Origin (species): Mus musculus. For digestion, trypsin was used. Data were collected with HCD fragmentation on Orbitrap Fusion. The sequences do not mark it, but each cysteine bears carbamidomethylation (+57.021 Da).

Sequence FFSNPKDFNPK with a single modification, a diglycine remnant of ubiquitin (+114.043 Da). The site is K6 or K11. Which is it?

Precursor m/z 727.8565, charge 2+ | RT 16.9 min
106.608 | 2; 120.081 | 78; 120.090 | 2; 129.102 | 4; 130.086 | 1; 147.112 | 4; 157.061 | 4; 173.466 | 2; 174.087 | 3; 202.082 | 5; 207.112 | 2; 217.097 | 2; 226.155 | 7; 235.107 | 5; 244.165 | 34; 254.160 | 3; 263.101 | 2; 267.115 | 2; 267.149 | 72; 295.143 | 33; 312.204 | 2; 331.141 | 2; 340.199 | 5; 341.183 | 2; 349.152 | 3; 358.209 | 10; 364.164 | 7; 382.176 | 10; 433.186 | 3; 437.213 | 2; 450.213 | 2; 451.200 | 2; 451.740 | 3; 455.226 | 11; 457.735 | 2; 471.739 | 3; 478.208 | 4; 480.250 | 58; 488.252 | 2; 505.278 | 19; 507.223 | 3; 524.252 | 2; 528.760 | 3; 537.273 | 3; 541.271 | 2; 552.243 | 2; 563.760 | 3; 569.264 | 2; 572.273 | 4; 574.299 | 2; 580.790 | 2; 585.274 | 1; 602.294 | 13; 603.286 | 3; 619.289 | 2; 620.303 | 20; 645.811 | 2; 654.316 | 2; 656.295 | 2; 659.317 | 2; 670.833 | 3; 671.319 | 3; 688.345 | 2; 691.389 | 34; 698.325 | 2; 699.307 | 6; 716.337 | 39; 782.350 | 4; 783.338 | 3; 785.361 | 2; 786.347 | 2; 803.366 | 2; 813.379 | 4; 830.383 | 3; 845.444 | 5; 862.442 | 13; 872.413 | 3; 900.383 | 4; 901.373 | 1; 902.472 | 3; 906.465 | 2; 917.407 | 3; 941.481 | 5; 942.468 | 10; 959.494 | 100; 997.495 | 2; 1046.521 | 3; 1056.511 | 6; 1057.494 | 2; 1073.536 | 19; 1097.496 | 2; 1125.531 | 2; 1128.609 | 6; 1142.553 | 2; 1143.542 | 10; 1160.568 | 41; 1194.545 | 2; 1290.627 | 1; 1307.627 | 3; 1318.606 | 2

Putting the modification on K6 matches y2 at 244.165, y4 at 505.278 and y5 at 620.303; putting it on K11 does not. It sits on K6: FFSNPK(gg)DFNPK.

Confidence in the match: high, 99%
Annotated peaks: 147.11 -> y1 | 244.17 -> y2 | 358.21 -> y3 | 505.28 -> y4 | 620.30 -> y5 | 862.44 -> y6 | 959.49 -> y7 | 480.25 -> y7++ | 1073.54 -> y8 | 537.27 -> y8++ | 1160.57 -> y9 | 580.79 -> y9++ | 1307.63 -> y10 | 654.32 -> y10++ | 295.14 -> b2 | 382.18 -> b3 | 1097.50 -> b8 | 129.10 -> y1-H2O | 130.09 -> y1-NH3 | 226.16 -> y2-H2O | 340.20 -> y3-H2O | 341.18 -> y3-NH3 | 488.25 -> y4-NH3 | 602.29 -> y5-H2O | 941.48 -> y7-H2O | 942.47 -> y7-NH3 | 471.74 -> y7-NH3++ | 1056.51 -> y8-NH3 | 528.76 -> y8-NH3++ | 1142.55 -> y9-H2O | 1143.54 -> y9-NH3 | 572.27 -> y9-NH3++ | 364.16 -> b3-H2O | 478.21 -> b4-H2O | 267.15 -> a2 | 174.09 -> int(SN-CO) | 202.08 -> int(SN) | 207.11 -> int(FS-CO) | 217.10 -> int(FS-H2O) | 235.11 -> int(FS) | 263.10 -> int(DF) | 331.14 -> int(FSN-H2O) | 349.15 -> int(FSN) | 455.23 -> int(PK(gg)D) | 541.27 -> int(SNPK(gg)) | 569.26 -> int(NPK(gg)D) | 716.34 -> int(PK(gg)DFN) | 120.08 -> immonium F